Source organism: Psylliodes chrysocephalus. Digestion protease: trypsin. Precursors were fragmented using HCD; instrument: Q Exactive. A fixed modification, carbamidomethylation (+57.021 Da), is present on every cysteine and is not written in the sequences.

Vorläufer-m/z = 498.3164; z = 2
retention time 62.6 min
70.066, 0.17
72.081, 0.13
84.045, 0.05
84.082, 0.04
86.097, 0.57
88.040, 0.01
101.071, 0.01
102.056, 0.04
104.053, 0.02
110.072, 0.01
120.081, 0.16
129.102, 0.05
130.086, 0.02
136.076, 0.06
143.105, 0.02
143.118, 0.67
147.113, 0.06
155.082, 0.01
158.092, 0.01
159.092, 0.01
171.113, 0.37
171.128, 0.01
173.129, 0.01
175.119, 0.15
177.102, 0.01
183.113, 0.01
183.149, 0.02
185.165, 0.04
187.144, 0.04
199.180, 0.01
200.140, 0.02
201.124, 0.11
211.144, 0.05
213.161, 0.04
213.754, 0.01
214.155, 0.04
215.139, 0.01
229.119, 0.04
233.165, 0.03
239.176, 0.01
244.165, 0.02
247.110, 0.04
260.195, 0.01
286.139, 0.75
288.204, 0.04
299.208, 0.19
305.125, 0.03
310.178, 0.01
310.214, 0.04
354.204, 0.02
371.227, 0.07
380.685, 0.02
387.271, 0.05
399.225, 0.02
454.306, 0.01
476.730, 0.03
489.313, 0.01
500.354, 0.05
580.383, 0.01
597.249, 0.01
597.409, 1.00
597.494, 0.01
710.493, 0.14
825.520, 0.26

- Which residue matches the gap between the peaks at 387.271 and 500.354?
  A difference of 113.083 is observed; it matches leucine or isoleucine (L/I), residue mass 113.084.

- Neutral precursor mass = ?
  994.618 Da, from (m/z − 1.00728) × 2.

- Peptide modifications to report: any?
  Negative.

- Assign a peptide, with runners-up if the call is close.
  GLDLPLVIR
Estimated probability: 0.99

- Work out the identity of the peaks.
  175.119 → y1
288.204 → y2
387.271 → y3
500.354 → y4
597.409 → y5
299.208 → y5^2+
710.493 → y6
825.520 → y7
171.113 → b2
286.139 → b3
399.225 → b4
158.092 → y1-NH3
580.383 → y5-NH3
143.118 → a2
371.227 → a4
489.313 → precursor-H2O^2+
183.149 → internal-LP-CO
185.165 → internal-LV-CO
201.124 → internal-LD-CO
211.144 → internal-LP
213.161 → internal-LV
229.119 → internal-LD
310.214 → internal-PLV
70.066 → imm(P)
72.081 → imm(V)
86.097 → imm(L/I)
88.040 → imm(D)

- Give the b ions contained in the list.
  b2, b3 and b4.

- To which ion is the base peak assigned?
  The identity of the m/z 597.409 peak is y5: the last 5 residues (PLVIR), charge 1+.

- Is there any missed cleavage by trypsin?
  It has none.

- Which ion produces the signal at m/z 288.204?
  Peak m/z 288.204 -> y2: the last 2 residues (IR), charge 1+.